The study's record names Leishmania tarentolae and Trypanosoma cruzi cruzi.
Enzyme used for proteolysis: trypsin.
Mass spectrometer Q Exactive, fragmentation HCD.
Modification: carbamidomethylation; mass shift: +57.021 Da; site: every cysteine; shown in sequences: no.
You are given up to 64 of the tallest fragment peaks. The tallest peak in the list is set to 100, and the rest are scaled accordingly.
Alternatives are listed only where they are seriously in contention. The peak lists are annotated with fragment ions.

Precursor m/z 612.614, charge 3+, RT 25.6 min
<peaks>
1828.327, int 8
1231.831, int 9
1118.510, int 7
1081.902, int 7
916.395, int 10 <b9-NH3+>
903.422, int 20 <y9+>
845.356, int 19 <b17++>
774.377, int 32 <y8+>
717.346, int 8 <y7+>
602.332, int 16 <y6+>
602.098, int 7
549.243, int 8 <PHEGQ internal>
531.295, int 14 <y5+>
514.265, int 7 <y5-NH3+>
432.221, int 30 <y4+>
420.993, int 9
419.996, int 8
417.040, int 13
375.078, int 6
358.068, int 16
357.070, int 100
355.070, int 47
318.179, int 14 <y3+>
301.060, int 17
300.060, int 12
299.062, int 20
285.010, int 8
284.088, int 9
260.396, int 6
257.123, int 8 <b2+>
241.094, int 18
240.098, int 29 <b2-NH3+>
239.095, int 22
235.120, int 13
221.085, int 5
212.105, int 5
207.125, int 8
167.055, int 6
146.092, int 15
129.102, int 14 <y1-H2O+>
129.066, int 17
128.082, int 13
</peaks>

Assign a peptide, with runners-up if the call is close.
QQPHEGQGAEGDAVNGNK
ID confidence: secure

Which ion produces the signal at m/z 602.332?
Peak m/z 602.332 -> y6+: the last 6 residues (AVNGNK), charge 1+.